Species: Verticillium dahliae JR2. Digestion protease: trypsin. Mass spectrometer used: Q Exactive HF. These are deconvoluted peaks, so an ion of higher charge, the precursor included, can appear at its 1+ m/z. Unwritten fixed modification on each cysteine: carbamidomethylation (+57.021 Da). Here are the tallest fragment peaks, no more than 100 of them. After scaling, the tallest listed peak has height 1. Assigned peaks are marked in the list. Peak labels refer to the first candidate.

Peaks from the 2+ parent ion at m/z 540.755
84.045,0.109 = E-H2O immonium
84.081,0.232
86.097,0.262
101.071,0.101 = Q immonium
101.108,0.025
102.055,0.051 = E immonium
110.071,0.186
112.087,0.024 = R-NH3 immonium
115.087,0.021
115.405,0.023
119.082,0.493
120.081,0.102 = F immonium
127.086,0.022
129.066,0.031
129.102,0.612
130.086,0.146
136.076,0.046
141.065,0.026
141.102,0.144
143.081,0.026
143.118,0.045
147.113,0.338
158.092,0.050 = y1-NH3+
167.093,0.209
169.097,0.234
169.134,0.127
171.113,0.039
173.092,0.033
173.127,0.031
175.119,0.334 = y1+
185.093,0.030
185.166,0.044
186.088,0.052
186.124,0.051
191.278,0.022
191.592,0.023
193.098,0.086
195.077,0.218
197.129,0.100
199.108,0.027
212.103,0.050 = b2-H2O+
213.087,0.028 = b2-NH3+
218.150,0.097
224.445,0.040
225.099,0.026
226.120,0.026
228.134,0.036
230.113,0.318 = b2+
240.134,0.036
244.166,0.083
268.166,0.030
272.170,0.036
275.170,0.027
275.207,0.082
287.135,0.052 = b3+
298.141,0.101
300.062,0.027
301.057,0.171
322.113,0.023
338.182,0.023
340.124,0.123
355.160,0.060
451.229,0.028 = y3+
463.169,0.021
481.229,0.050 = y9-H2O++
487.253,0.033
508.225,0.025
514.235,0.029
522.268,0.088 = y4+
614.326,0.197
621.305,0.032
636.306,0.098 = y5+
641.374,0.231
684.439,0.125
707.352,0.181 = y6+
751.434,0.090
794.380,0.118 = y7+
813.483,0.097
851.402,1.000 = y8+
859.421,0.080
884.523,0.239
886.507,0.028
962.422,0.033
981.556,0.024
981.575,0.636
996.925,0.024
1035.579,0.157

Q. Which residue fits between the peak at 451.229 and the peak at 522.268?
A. With a residue mass of 71.037, alanine (A) matches the gap of 71.039.

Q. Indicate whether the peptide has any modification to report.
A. No, none to report.

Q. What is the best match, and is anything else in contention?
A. TQGSANAFER
ID confidence: 99%

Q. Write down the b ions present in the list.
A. b2 and b3.